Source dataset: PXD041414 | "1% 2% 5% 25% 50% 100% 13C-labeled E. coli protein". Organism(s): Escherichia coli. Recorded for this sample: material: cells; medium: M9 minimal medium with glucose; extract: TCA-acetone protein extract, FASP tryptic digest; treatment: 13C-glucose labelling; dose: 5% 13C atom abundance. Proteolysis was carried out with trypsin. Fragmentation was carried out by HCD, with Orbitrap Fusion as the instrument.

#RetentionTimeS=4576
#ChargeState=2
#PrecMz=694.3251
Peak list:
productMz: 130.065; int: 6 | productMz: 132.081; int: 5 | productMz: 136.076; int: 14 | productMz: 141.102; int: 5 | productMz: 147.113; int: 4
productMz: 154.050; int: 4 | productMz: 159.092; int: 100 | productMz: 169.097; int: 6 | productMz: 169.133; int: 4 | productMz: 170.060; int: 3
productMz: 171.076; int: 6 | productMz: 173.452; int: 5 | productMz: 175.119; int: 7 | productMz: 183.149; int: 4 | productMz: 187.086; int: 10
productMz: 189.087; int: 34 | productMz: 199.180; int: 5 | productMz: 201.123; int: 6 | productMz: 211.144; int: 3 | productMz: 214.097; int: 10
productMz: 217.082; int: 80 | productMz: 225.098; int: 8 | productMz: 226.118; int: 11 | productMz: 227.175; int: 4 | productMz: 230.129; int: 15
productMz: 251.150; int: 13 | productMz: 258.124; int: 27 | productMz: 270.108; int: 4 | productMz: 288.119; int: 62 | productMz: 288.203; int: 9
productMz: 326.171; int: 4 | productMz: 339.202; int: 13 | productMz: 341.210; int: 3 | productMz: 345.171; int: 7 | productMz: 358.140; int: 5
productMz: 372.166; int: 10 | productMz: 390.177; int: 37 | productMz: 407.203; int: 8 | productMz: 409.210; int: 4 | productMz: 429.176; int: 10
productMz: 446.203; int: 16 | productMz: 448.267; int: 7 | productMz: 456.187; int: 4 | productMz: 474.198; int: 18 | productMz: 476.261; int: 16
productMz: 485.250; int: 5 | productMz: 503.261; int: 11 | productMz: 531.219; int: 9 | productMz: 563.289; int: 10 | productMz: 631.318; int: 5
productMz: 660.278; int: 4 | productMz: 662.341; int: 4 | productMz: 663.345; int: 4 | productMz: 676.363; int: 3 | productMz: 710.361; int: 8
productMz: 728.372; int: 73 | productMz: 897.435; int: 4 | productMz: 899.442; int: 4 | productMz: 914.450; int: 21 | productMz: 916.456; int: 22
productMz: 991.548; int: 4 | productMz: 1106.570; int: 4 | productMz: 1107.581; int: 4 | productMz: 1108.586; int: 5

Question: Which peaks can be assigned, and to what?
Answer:
y3: 390.177
y4: 503.261
y5: 631.318
y6: 728.372
y7: 914.450
b2: 217.082
b3: 288.119
b4: 474.198
b5: 660.278
y3-H2O: 372.166
y4-H2O: 485.250
y6-H2O: 710.361
b3-H2O: 270.108
b4-H2O: 456.187
a2: 189.087
a4: 446.203
int HS: 225.098
int PQ: 226.118
int AW-CO: 230.129
int LH: 251.150
int AW: 258.124
int PQL: 339.202
int PQLH: 476.261
int PQLHS: 563.289
imm(W): 159.092

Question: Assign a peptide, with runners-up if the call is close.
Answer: SEAWWPQLHSF (prob. 99%)

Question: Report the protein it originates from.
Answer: Asparagine synthetase B [glutamine-hydrolyzing] (asnB, P22106), residues 261 to 271.

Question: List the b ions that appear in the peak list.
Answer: b2, b3, b4 and b5.